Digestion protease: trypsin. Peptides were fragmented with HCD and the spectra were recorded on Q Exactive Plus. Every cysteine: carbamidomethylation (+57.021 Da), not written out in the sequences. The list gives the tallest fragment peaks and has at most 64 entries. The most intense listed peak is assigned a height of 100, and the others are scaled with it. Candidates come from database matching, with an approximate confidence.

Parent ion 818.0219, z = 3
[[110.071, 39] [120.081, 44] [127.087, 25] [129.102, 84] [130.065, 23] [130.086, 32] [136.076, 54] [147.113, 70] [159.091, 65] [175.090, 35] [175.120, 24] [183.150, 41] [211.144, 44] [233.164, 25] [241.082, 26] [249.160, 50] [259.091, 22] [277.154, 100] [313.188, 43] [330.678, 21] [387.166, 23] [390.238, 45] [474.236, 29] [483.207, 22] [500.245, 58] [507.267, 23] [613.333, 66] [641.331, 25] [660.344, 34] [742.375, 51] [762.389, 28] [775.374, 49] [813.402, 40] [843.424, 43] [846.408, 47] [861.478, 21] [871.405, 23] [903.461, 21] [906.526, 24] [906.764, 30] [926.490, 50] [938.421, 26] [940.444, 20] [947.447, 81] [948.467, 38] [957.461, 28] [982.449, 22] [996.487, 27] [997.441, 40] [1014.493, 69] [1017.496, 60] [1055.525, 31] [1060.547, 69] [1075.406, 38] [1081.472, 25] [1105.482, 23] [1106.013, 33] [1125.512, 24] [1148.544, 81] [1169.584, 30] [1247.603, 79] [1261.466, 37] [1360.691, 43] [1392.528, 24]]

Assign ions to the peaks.
147.113 → y1
660.344 → y6
330.678 → y6++
775.374 → y7
846.408 → y8
947.447 → y9
474.236 → y9++
1060.547 → y10
938.421 → y16++
1125.512 → y19++
1075.406 → b9
1261.466 → b10
1392.528 → b11
129.102 → y1-H2O
130.086 → y1-NH3
175.090 → a2
110.071 → Imm-H
136.076 → Imm-Y
159.091 → Imm-W

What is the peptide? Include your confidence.
#1 AMTWSHN(+0.98)DMWMLTADHGGYVK, good

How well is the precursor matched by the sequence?
The mass error is -0.3 ppm, as the calculated m/z is 818.0221.